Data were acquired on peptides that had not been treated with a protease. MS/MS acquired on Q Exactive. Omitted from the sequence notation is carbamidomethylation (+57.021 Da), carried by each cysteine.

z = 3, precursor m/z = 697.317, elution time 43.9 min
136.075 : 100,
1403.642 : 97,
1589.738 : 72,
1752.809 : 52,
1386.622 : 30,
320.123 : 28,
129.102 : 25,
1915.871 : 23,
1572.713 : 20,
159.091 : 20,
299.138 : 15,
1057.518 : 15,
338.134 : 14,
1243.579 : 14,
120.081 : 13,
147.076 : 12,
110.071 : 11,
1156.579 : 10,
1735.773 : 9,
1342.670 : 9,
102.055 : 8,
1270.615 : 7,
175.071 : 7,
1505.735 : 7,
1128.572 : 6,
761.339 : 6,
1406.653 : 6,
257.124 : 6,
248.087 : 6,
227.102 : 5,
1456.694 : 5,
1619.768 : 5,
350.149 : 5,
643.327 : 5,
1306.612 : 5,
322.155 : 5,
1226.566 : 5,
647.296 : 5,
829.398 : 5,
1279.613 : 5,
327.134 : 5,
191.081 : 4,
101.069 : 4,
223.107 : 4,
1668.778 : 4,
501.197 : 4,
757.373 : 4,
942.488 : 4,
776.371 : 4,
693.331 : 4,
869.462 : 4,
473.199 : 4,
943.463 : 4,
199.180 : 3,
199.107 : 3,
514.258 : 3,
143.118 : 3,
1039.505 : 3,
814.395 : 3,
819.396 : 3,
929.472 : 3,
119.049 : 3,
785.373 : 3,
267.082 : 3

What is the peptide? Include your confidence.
{"SSYYWPRNFQNGKDVND": 0.98}

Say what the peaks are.
248.087 is y2, 647.296 is y6, 761.339 is y7, 1306.612 is y11, 1589.738 is y13, 1752.809 is y14, 1915.871 is y15, 175.071 is b2, 338.134 is b3, 501.197 is b4, 1386.622 is y12-NH3, 693.331 is y12-H2O++, 1572.713 is y13-NH3, 1735.773 is y14-NH3, 320.123 is b3-H2O, 147.076 is a2, 473.199 is a4, 299.138 is int. YY-CO, 322.155 is int. YW-CO, 327.134 is int. YY, 350.149 is int. YW, 643.327 is int. PRNFQ, 757.373 is int. PRNFQN, 101.069 is Q immonium, 120.081 is F immonium, 136.075 is Y immonium, 159.091 is W immonium

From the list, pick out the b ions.
b2, b3 and b4.

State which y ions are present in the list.
y2, y6, y7, y11, y13, y14 and y15.